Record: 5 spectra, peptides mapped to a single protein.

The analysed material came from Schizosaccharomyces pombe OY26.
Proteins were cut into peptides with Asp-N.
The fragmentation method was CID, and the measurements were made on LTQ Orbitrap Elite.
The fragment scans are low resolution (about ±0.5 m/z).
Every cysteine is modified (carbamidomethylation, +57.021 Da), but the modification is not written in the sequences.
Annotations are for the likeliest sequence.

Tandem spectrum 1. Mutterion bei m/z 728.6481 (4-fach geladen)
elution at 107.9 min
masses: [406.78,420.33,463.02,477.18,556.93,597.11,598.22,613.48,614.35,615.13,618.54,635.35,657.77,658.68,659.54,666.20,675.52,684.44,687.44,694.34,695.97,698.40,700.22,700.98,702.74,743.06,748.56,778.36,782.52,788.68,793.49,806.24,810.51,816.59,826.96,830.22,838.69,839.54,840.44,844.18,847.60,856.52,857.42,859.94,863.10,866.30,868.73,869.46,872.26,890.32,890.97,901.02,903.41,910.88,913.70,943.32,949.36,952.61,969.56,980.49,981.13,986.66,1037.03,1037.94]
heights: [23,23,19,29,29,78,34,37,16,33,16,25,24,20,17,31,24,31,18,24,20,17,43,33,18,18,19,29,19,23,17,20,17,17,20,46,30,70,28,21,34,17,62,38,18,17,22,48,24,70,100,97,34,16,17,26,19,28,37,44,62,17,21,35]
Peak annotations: {"b7++": 420.33, "b8++ or b13+++": 477.18, "b9++ or y15-H2O+++": 556.93, "b5+": 613.48, "b5+ isotope": 614.35, "y6+": 635.35, "y7+": 748.56, "y14++": 778.36, "b14++": 788.68, "y8+": 847.60, "y23+++": 857.42, "y16++": 872.26, "y24+++": 890.32, "b8+": 952.61, "y18++": 980.49, "y19++": 1037.03}
ID: DKVNRLIICGGMAFTFLKVLNGM[Oxidation]KIG
ID confidence: probable
Other contenders: DKVNRLIICGGM[Oxidation]AFTFLKVLNGMKIG (outside chance)

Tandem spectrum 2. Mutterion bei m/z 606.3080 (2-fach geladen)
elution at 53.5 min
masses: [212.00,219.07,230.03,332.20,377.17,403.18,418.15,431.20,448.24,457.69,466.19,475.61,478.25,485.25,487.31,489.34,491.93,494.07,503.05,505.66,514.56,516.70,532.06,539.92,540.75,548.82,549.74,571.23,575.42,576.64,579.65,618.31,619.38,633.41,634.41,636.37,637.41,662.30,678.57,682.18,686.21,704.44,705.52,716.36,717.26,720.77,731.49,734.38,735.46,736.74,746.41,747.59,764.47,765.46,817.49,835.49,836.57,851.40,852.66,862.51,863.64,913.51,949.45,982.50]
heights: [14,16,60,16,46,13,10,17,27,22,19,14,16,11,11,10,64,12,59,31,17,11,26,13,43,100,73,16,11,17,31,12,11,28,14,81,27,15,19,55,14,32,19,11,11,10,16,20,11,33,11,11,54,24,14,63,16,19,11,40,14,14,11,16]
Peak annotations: {"b2-H2O+": 212.00, "b2+": 230.03, "y3-H2O+": 332.20, "b3+": 377.17, "b4-NH3+": 431.20, "b4+": 448.24, "y4+": 478.25, "y9++": 491.93, "b10++": 540.75, "y10++": 548.82, "y6-H2O+": 618.31, "b6+": 633.41, "b6+ isotope": 634.41, "y6+": 636.37, "y6+ isotope": 637.41, "b7-H2O+": 716.36, "b7+": 734.38, "b7+ isotope": 735.46, "y7-H2O+": 746.41, "y7+": 764.47, "y7+ isotope": 765.46, "y8-H2O+": 817.49, "y8+": 835.49, "y8+ isotope": 836.57, "b8+": 862.51, "b8+ isotope": 863.64, "b9+": 949.45, "y9+": 982.50}
ID: DNFAKGTKSML
ID confidence: secure

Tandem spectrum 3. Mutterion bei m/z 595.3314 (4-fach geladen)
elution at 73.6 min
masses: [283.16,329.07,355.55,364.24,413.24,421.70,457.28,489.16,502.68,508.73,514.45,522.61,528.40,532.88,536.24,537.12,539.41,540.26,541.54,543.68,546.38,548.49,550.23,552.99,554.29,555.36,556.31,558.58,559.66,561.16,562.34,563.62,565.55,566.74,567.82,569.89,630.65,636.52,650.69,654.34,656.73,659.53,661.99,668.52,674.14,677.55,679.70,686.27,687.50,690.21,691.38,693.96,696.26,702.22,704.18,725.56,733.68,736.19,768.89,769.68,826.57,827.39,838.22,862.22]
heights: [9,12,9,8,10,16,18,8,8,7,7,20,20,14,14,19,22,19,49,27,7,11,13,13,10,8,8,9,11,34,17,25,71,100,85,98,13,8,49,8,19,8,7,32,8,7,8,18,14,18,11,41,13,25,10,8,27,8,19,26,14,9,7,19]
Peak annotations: {"b3-H2O+": 283.16, "b7++": 364.24, "b8++": 421.70, "b9++": 457.28, "b5+": 528.40, "b11++": 536.24, "b13++": 650.69, "y12++": 654.34, "y13++": 690.21, "y14++": 733.68, "y21+++": 736.19, "y15++": 768.89, "y16++": 826.57, "y17++": 862.22}
ID: DGKKVKADASAVEAFRKSLTSLG
ID confidence: secure

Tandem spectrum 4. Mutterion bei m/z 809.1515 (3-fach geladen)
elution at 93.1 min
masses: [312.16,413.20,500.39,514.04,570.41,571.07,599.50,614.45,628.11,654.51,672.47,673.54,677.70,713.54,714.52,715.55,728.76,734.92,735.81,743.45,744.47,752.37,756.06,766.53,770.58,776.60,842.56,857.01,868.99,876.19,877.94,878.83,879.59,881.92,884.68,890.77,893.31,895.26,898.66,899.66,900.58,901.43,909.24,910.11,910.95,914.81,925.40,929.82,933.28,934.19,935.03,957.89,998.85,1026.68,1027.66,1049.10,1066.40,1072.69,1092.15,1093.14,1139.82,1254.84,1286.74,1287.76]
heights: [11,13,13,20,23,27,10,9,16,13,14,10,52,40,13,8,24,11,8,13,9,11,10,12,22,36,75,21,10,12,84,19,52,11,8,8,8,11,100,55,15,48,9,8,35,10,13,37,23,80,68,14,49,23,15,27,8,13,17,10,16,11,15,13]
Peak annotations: {"b3-H2O+": 312.16, "b4-H2O+ or y11-H2O+++": 413.20, "y4+": 500.39, "y9++": 514.04, "y10++": 570.41, "y5+": 599.50, "y11++": 628.11, "b6-H2O+": 654.51, "b6+": 672.47, "y12++": 677.70, "y6+": 713.54, "y6+ isotope": 714.52, "y20+++": 728.76, "y13++": 734.92, "b7+": 743.45, "y21+++": 766.53, "b16++": 857.01, "y16++": 877.94, "y8+": 898.66, "y8+ isotope": 899.66, "y17++": 934.19, "y9+": 1026.68, "y9+ isotope": 1027.66, "y19++": 1049.10, "b10+": 1072.69, "y20++": 1092.15, "y10+": 1139.82, "y11+": 1254.84, "b12+": 1286.74, "b12+ isotope": 1287.76}
ID: [Acetyl]-SLSTKLAITDVDLKGKNVLIRV
ID confidence: secure

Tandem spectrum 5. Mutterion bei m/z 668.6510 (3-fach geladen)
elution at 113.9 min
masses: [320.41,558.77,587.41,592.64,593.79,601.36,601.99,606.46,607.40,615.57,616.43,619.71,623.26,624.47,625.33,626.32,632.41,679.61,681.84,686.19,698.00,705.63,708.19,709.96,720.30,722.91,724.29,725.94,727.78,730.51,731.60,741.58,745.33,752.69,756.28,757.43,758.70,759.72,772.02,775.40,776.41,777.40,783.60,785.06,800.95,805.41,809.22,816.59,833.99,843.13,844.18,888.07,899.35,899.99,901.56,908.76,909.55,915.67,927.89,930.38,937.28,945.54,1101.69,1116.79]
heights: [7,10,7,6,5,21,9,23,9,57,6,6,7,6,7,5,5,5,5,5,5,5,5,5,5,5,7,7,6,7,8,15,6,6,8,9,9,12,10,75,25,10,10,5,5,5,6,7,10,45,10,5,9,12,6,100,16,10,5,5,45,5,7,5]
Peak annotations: {"b12++": 558.77, "a7+": 601.36, "b13-H2O++": 606.46, "b13++": 615.57, "b8+": 730.51, "y7-H2O+": 757.43, "y7+": 775.40, "y7+ isotope": 776.41, "b17-H2O++": 833.99, "b17++": 843.13, "b18-H2O++": 899.35, "b18++": 908.76, "b10+": 930.38, "b19++": 937.28, "y9+": 945.54}
ID: DAKVGSATAEEGIPDGWMGL
ID confidence: secure

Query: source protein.
Phosphoglycerate kinase (pgk1, O60101).

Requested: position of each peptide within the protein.
SLSTKLAITDVDLKGKNVLIRV (2-23), DGKKVKADASAVEAFRKSLTSLG (134-156), DKVNRLIICGGMAFTFLKVLNGMKIG (226-251), DAKVGSATAEEGIPDGWMGL (292-311), DNFAKGTKSML (343-353).

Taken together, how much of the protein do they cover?
102 of 414 residues, which is 25%.